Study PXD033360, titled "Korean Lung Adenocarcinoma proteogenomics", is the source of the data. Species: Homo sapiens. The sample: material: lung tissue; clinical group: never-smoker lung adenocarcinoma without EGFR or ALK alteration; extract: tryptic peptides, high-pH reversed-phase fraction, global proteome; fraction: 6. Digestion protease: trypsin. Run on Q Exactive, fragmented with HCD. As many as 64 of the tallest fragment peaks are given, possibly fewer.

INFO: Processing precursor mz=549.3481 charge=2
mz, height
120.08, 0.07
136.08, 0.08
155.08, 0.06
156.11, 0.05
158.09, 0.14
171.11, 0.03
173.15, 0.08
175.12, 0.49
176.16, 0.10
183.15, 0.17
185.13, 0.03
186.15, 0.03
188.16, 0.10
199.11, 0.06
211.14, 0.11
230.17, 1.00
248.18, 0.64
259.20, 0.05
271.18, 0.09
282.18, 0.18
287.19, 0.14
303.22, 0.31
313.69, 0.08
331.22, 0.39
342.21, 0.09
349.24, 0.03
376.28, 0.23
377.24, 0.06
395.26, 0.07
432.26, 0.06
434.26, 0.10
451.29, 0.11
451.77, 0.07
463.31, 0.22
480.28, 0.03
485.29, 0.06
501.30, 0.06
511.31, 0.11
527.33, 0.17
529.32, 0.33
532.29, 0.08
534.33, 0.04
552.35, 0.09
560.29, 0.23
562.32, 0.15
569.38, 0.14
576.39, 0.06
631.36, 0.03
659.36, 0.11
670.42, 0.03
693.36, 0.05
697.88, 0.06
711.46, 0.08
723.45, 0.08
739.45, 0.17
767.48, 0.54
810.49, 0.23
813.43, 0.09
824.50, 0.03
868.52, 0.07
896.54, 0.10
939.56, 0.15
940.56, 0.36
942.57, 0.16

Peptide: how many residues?
The peptide is 8 residues long.

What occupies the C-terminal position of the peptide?
Arginine, symbol R.

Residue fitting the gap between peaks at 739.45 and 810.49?
Between the peaks lies a gap of 71.04, matching alanine (A), for which the residue mass is 71.04.

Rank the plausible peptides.
(tmt)-TPTPLALR
Confidence in the match: 99%

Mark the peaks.
158.09 is y1-NH3 | 175.12 is y1 | 230.17 is cleaved tag | 271.18 is y2-NH3 | 282.18 is int. PLA | 303.22 is a1 | 331.22 is b1 | 342.21 is y3-NH3 | 395.26 is int. PLAL | 480.28 is int. PTPLA | 511.31 is b3-H2O | 529.32 is b3 | 552.35 is y5-NH3 | 569.38 is y5 | 670.42 is y6 | 711.46 is a5 | 739.45 is b5 | 767.48 is y7 | 810.49 is b6